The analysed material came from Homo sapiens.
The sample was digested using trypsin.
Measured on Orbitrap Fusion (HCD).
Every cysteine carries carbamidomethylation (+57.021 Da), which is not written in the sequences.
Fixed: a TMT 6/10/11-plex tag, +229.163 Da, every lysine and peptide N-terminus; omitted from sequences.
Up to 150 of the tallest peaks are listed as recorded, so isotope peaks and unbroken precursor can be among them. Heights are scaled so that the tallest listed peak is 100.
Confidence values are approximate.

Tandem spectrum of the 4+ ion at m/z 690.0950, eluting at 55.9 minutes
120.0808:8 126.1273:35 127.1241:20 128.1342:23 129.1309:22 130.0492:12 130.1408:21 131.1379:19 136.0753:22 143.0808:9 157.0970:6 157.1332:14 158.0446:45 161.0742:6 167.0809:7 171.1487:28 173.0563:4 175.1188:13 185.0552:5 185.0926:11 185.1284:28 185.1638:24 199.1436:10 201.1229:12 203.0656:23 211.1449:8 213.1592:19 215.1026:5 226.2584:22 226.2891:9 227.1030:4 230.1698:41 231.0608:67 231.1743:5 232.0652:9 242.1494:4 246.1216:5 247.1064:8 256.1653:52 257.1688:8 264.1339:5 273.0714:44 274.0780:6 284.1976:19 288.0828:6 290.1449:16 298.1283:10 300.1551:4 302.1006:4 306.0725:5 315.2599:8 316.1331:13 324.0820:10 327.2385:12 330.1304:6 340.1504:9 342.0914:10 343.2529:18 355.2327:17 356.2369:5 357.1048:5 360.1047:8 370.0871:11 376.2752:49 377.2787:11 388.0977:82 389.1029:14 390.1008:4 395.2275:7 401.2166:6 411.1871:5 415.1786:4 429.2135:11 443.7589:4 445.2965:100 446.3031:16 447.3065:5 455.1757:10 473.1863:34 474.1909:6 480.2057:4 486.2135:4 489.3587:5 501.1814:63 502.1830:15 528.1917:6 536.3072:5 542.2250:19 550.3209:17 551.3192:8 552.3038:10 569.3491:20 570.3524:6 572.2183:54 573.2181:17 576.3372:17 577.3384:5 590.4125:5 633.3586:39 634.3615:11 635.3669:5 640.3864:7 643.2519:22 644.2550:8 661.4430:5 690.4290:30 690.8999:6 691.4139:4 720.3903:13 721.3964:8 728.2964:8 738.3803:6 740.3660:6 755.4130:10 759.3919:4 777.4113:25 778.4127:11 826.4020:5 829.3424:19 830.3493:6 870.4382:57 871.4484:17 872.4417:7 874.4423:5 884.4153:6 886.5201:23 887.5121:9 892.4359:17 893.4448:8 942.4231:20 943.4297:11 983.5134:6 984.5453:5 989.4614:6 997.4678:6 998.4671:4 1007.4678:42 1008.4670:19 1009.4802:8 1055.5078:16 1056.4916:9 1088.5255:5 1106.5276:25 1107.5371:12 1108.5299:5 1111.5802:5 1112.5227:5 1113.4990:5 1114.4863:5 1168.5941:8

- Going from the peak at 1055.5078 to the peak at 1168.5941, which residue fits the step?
  The gap amounts to 113.0863; the matching residue is leucine or isoleucine (L/I) at residue mass 113.0841.

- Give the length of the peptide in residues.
  Its length is 22 residues.

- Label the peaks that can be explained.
  175.12 → y1
290.14 → y2
542.23 → y4
728.30 → y6
829.34 → y7
415.18 → y7^2
942.42 → y8
1055.51 → y9
1168.59 → y10
343.25 → b1
569.35 → b3
640.39 → b4
755.41 → b5
870.44 → b6
983.51 → b7
1111.58 → b8
315.26 → a1
136.08 → imm. Y
230.17 → intact tag
126.13 → reporter ion
127.12 → reporter ion
128.13 → reporter ion
129.13 → reporter ion
130.14 → reporter ion
131.14 → reporter ion
231.17 → intact tag+i
570.35 → b3+i
830.35 → y7+i
871.45 → b6+i
943.43 → y8+i

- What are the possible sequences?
  LPEADDIQYPSMLLLTADHDDR - 99%

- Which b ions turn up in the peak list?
  b1, b3, b4, b5, b6, b7 and b8.